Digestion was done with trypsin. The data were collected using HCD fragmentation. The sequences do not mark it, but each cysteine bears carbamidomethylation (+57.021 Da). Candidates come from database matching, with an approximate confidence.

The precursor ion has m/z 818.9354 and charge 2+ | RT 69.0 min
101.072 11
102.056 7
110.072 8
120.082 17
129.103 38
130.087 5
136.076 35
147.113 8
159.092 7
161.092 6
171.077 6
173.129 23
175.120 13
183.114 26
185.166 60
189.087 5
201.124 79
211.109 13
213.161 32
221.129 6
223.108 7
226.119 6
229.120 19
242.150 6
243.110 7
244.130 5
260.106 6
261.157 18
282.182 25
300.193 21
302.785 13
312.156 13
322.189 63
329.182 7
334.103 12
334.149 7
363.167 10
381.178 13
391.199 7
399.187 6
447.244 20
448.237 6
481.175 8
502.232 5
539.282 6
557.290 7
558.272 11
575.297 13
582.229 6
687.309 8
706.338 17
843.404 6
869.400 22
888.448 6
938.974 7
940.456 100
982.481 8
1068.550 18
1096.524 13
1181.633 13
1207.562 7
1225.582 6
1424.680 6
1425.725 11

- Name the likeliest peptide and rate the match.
  LVSLQNLYMQWNK (0.99)

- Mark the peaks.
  [(101.072, "Q immonium"), (129.103, "y1-H2O"), (130.087, "y1-NH3"), (136.076, "Y immonium"), (147.113, "y1"), (159.092, "W immonium"), (185.166, "a2"), (213.161, "b2"), (244.130, "y2-NH3"), (261.157, "y2"), (282.182, "b3-H2O"), (300.193, "b3"), (329.182, "int. SLQ"), (391.199, "int. NLY"), (558.272, "y4-NH3"), (575.297, "y4"), (706.338, "y5"), (869.400, "y6"), (982.481, "y7"), (1096.524, "y8"), (1207.562, "y9-NH3")]
Another precursor seems to contribute: EVTSYTFSMDILKPGVSYDFR (3+), giving y1 175.120, b2 229.120, y2 322.189, y5 687.309, y7 843.404, y8 940.456, y9 1068.550, y10 1181.633